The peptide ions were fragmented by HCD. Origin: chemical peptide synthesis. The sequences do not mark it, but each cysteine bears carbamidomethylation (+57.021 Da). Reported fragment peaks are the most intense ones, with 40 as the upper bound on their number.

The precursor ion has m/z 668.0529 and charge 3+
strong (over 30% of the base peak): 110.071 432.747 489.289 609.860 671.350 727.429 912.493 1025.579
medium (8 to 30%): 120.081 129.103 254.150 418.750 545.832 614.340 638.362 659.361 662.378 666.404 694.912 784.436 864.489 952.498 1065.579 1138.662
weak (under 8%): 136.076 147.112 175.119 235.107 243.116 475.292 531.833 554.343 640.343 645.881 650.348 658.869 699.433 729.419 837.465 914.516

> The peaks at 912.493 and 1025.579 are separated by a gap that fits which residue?
gap=113.086; residue=leucine or isoleucine (L/I); residue mass=113.084

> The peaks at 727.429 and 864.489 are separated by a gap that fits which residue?
For a gap of 137.060, the match is histidine (H), with residue mass 137.059.

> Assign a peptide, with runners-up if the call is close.
- RCLALLHLLQLGYLYR, probability 0.99

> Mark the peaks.
110.071 is immonium H, 136.076 is immonium Y, 175.119 is y1, 432.747 is b7(2+), 489.289 is b8(2+), 545.832 is b9(2+), 609.860 is b10(2+), 614.340 is b5, 638.362 is y10(2+), 662.378 is prec-NH3(3+), 666.404 is b11(2+), 671.350 is y5, 694.912 is b12(2+), 699.433 is a6, 727.429 is b6, 784.436 is y6, 864.489 is b7, 912.493 is y7, 914.516 is b15(2+), 1025.579 is y8, 1138.662 is y9

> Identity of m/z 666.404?
The signal at m/z 666.404 corresponds to b11(2+), namely the first 11 residues (RCLALLHLLQL), charge 2+.

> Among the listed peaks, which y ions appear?
y1, y5, y6, y7, y8, y9 and y10.

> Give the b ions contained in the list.
b5, b6, b7, b8, b9, b10, b11, b12 and b15.